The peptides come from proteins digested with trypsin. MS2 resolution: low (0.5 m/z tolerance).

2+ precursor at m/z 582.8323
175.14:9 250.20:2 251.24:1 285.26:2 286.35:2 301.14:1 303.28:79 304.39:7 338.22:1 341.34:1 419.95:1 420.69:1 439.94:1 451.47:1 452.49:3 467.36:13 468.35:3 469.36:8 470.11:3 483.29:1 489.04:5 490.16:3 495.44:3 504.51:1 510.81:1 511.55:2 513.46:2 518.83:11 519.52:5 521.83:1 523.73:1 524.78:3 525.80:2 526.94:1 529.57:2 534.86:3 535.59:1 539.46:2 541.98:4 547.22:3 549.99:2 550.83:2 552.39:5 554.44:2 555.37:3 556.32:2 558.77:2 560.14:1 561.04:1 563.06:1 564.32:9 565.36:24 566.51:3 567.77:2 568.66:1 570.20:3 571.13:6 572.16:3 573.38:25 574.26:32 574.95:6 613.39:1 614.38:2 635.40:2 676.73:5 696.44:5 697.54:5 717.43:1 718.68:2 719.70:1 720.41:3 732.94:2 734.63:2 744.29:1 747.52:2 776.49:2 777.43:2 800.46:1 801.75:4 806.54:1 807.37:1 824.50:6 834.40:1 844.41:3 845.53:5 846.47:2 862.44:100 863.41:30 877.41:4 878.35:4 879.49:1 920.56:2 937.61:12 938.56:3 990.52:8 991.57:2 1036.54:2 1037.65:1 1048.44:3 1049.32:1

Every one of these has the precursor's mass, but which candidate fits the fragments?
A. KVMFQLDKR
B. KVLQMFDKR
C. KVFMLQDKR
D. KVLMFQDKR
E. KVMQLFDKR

B, KVLQMFDKR.

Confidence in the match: 0.99
Ion assignments: y1 = 175.14; y2-18 = 285.26; y2 = 303.28; b4 = 469.36; y8^2+ = 518.83; y4 = 565.36; y4 M+1 = 566.51; precursor-18^2+ = 574.26; y5 = 696.44; b6 = 747.52; y6 = 824.50; b7-18 = 844.41; b7-17 = 845.53; b7-17 M+1 = 846.47; b7 = 862.44; b7 M+1 = 863.41; y7 = 937.61; y7 M+1 = 938.56; b8 = 990.52; b8 M+1 = 991.57; y8 = 1036.54; y8 M+1 = 1037.65